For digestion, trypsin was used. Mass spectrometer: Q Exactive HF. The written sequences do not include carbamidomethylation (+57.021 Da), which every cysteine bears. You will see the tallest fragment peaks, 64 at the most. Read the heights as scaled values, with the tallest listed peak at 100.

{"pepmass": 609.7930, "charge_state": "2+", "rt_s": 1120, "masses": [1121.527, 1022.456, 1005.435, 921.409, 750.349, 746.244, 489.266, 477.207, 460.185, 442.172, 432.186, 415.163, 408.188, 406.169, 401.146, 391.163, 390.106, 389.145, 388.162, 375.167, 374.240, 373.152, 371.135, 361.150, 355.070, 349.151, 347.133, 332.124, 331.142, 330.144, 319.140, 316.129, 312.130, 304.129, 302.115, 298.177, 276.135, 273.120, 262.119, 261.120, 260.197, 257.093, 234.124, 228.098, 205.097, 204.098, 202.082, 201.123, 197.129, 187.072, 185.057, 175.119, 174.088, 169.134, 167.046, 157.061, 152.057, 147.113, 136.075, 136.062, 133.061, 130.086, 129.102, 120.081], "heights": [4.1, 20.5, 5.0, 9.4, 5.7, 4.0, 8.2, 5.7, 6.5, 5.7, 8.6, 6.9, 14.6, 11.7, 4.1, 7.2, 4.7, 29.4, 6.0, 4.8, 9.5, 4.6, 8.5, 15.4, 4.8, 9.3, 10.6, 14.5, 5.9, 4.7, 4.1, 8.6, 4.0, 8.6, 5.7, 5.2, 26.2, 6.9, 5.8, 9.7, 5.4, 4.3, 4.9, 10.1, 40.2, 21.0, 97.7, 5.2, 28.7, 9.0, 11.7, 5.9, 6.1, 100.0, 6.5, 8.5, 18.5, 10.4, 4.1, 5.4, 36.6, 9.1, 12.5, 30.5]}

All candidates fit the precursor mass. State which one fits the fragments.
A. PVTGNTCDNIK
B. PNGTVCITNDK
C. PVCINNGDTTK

(A)
In terms of matched b and y ions, the counts are 10 for A, 3 for B and 4 for C.

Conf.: secure
Matched peaks: 169.13 is a2; 197.13 is b2; 1022.46 is y9; 129.10 is y1-H2O; 147.11 is y1; 374.24 is y3; 921.41 is y8; 130.09 is y1-NH3; 489.27 is y4; 273.12 is internal TGN; 750.35 is y6; 260.20 is y2; 298.18 is b3; 1005.44 is y9-NH3; 390.11 is internal CDN; 1121.53 is y10